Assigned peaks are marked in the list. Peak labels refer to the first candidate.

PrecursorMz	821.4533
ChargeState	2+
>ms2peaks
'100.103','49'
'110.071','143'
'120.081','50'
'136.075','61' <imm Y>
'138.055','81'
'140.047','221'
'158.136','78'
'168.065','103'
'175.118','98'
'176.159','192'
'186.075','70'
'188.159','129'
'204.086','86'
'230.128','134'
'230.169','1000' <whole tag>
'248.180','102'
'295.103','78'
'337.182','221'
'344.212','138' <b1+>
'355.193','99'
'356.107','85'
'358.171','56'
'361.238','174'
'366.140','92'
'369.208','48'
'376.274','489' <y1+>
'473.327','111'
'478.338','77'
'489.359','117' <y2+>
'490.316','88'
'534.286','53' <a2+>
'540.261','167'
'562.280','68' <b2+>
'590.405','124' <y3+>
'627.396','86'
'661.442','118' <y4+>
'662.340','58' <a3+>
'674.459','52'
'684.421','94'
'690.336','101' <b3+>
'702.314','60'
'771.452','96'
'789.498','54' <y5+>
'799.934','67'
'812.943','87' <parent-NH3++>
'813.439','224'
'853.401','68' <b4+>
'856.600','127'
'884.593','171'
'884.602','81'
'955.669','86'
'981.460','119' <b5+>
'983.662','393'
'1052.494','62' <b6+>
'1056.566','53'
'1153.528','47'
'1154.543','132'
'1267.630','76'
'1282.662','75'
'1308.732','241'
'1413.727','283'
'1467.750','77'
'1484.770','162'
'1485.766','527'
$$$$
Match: (+229.16)-NW(+31.99)QYQATIK(+229.16)
Confidence: 90%
Other contenders: none found
Mods: a TMT 6/10/11-plex tag on the N-terminus, dioxidation on W2 and a TMT 6/10/11-plex tag on K9 | Elemental formula: C69[13C]8H118N16[15N]2O21 | Theoretical neutral mass: 1640.8928 Da | Explained intensity: 31% | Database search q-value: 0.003

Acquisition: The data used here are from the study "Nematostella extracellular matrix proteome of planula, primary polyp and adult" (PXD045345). The sample comes from Nematostella vectensis. Sample details: material: decellularized mesoglea (extracellular matrix). Digestion of the proteins employed trypsin. Note that the instrument was Q Exactive.